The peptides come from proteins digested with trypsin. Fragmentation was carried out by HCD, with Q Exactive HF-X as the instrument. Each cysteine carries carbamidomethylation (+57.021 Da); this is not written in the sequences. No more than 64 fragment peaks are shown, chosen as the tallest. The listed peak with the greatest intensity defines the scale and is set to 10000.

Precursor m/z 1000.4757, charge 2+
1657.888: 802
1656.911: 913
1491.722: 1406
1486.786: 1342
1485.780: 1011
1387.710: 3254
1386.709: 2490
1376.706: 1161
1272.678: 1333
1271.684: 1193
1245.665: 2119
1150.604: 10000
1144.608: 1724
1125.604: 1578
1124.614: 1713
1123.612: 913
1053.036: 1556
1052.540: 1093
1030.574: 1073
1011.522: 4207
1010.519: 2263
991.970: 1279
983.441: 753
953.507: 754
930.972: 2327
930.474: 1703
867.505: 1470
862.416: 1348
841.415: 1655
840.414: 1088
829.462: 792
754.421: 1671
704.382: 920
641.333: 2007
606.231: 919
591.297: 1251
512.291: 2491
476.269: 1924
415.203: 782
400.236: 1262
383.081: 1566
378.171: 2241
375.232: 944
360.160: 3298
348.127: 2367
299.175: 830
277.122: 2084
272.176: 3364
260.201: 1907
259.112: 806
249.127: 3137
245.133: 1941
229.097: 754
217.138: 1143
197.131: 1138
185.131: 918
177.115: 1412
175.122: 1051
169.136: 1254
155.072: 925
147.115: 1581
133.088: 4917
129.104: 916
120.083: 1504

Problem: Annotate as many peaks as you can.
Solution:
147.115 → y1 +K
260.201 → y2 +I
375.232 → y3 +D
512.291 → y4 +H
641.333 → y5 +E
754.421 → y6 +L
867.505 → y7 +L
1030.574 → y8 +Y
1144.608 → y9 +N
1245.665 → y10 +T
1376.706 → y11 +M
862.416 → y14 2+ +TMD
277.122 → b2 +EF
378.171 → b3 +T
129.104 → y1-H2O
259.112 → b2-H2O
360.160 → b3-H2O
606.231 → b5-H2O
249.127 → a2
991.970 → prec-NH3 2+
348.127 → internal TMD
120.083 → immonium F

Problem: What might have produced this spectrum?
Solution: EFTMDMTNYLLEHDIK
Estimated confidence: 99%
Likely also present: IANNTVDFLGLNYYQPR (2+, m/z 999.52): y1 175.122, b2 185.131, y2 272.176, b3 299.175, y3 400.236, y6 840.414, y8 1010.519, y9 1123.612, b12 1272.678